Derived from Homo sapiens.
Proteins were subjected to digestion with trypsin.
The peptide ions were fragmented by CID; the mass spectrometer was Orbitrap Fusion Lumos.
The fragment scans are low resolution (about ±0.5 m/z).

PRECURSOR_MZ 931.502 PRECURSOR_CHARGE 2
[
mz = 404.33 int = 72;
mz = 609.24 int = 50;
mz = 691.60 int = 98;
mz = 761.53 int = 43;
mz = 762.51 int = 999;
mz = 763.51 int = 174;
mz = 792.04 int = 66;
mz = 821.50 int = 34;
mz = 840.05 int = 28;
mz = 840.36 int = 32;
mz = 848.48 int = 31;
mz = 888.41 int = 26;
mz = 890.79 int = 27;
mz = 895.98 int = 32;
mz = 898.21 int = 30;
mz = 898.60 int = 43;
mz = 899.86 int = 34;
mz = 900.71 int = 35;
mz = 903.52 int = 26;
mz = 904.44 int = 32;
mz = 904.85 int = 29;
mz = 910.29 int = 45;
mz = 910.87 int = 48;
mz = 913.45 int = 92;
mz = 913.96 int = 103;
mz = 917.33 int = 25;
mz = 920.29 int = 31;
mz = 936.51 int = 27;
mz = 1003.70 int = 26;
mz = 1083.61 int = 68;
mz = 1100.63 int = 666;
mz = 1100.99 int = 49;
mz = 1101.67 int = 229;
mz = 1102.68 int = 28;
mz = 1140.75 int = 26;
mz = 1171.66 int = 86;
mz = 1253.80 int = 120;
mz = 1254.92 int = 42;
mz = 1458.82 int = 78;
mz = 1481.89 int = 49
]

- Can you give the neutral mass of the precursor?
  Subtract 1.00728 from the m/z and multiply the result by 2: 1860.989 Da.

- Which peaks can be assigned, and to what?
  b_4 = 762.51, y_10 = 1100.63, b_4 iso1 = 763.51, b_9 = 1253.80, b_3 = 691.60, y_11 = 1171.66, y_13 = 1458.82, b_1 = 404.33, y_10-NH3 = 1083.61, y_5 = 609.24, b_11 = 1481.89, b_9 iso1 = 1254.92, y_9 = 1003.70, b_8 = 1140.75, y_8-H2O = 888.41

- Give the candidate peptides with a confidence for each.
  {"(tmtpro)-VTWAPPPSIDLTNF": "very strong, 99%"}

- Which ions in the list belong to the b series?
  b1, b3, b4, b8, b9 and b11.

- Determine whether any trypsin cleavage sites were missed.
  None present.

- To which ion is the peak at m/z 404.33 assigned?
  The peak at m/z 404.33 is assigned to b_1, which represents the first residue (V), charge 1+.

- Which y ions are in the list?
  y5, y9, y10, y11 and y13.